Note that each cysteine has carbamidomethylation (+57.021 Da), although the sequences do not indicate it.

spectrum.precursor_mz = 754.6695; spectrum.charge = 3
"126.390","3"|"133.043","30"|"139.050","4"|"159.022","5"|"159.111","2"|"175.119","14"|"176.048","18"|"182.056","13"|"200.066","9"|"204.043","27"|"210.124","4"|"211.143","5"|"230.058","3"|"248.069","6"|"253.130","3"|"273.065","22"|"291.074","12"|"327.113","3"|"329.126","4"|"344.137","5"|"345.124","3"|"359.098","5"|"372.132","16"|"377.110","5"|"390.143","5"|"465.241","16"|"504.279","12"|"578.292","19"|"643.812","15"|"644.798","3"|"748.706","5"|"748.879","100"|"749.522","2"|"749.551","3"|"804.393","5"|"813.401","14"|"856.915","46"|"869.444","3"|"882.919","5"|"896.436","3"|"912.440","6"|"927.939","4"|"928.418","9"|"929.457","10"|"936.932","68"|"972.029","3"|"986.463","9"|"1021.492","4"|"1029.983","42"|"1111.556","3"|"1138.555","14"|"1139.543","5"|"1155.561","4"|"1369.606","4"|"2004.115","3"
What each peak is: {"y13(2+)": 748.879, "y16(2+)": 936.932, "y15(2+)": 856.915, "y18(2+)": 1029.983, "immonium C(cam)": 133.043, "b1": 204.043, "b2-18": 273.065, "y10(2+)": 578.292, "a1": 176.048, "y8(2+)": 465.241, "b3-18": 372.132, "y11(2+)": 643.812, "y14(2+)": 813.401, "y1": 175.119, "y10-17": 1138.555, "y4": 504.279, "b2": 291.074, "y17(2+)": 986.463, "y16-17(2+)": 928.418, "int(CS)": 248.069, "y14-18(2+)": 804.393, "int(CSE)": 377.110, "b3": 390.143, "int(PI)": 211.143, "int(CSE-18)": 359.098, "int(CS-18)": 230.058}
Sequence: [Carbamyl]-CSVCSEPIMPEPGRDETVR
Est. probability: 90%
Alternative assignments: none
Molecular formula: C90H148N28O34S3
Calculated mass: 2260.9875 Da
Precursor error: -0.4 ppm
Bonds covered: 11 of 18
Taxon: Homo sapiens
Neutral mass: 2260.987 Da
Order not shown by the fragments: P7-I8, P10-E11, P12-D15, E16-V18

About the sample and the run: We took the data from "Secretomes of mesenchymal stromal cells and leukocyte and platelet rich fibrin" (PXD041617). The sample was taken from Homo sapiens. Recorded for this sample: material: L-PRF conditioned medium; extract: conditioned medium, 3 kDa ultrafiltration. Proteins were cut into peptides with trypsin. Mass spectrometer LTQ Orbitrap Elite, fragmentation HCD.